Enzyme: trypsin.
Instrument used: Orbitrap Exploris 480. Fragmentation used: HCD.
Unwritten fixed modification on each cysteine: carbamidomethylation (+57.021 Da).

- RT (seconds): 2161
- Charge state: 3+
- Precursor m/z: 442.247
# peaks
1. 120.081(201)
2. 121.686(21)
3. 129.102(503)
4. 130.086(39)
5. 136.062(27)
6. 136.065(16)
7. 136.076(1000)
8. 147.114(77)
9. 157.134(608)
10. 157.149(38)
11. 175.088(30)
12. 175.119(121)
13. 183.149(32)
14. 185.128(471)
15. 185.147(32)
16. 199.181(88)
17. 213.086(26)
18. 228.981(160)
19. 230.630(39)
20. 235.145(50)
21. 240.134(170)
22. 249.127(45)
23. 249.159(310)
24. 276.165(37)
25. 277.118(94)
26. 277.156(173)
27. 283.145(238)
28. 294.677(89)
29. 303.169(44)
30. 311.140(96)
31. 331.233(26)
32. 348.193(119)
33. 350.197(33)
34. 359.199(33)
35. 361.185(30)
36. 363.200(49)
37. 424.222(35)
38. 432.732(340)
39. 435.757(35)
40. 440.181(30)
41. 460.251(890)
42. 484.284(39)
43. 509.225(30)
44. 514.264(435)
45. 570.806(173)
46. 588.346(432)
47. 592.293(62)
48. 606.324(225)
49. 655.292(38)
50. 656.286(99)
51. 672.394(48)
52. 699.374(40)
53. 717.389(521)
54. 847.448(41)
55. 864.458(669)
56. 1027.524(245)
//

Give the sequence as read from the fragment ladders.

With m/z 442.247 and charge 3+, the precursor has a neutral mass of 1323.719 Da.

From a start of water plus a proton (19.018), the y ions read from the C-terminal end:
y1 175.119: +156.101 = R
y2 276.165: +101.046 = T
y3 363.200: +87.035 = S
y4 460.251: +97.051 = P
y5 588.346: +128.095 = K
y6 717.389: +129.043 = E
y7 864.458: +147.069 = F
y8 1027.524: +163.066 = Y
Step from the last y ion to MH+: 297.20 = unidentified residues

Putting the steps together: (297.20 Da)YFEKPSTR. This is not a full sequence.

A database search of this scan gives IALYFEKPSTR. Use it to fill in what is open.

297.20 = IAL (calculated 297.205)
Calculated mass 1323.719 Da; observed 1323.719 Da.

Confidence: 99%
Explained peaks: F immonium (120.081) | Y immonium (136.076) | a2 (157.134) | y1 (175.119) | b2 (185.128) | y4²⁺ (230.630) | LY-CO internal (249.159) | y2 (276.165) | FE internal (277.118) | LY internal (277.156) | YF-CO internal (283.145) | y5²⁺ (294.677) | YF internal (311.140) | ALY internal (348.193) | y6-H2O²⁺ (350.197) | y6²⁺ (359.199) | y3 (363.200) | y7-NH3²⁺ (424.222) | y7²⁺ (432.732) | YFE internal (440.181) | y4 (460.251) | y8²⁺ (514.264) | y9²⁺ (570.806) | y5 (588.346) | y10²⁺ (606.324) | y6-H2O (699.374) | y6 (717.389) | y7 (864.458) | y8 (1027.524)